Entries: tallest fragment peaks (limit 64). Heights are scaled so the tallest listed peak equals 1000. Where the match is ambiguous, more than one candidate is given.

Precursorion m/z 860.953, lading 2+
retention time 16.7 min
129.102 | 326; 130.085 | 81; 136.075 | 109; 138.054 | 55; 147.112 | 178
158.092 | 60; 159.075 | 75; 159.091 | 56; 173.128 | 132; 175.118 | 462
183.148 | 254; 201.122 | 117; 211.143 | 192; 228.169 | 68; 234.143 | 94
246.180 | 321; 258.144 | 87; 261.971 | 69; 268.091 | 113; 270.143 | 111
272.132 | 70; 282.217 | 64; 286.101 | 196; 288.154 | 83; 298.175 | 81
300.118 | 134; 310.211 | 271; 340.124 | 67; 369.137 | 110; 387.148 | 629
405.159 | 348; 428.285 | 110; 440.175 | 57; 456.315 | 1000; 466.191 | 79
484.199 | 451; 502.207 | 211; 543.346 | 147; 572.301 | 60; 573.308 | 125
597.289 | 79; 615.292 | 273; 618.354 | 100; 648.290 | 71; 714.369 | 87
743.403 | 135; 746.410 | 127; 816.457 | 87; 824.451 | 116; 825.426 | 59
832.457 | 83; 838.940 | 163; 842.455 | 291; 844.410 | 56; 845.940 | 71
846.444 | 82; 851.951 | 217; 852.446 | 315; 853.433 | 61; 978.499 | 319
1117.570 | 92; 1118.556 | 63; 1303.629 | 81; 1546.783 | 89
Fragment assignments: 136.08 = imm Y; 158.09 = y1-17; 173.13 = a2; 175.12 = y1; 201.12 = b2; 270.14 = b3-18; 272.13 = y2-17; 288.15 = b3; 743.40 = b6; 851.95 = precursor-18^2; 852.45 = precursor-17^2; 978.50 = y8; 1117.57 = y9-17; 1303.63 = y10-17; 1546.78 = b13
Candidate sequences: {"SLSIE[Carbamidomethyl]RPTYTNLNR": 0.40, "another sequence or form": 0.60}
Measured neutral mass: 1719.891 Da

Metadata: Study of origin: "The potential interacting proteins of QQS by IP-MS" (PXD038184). Biological source: Arabidopsis thaliana. Conditions of this sample: material: anthers; time: flower stage 12-15; extract: immunoprecipitate. Proteolysis was carried out with trypsin. Acquisition: HCD on LTQ.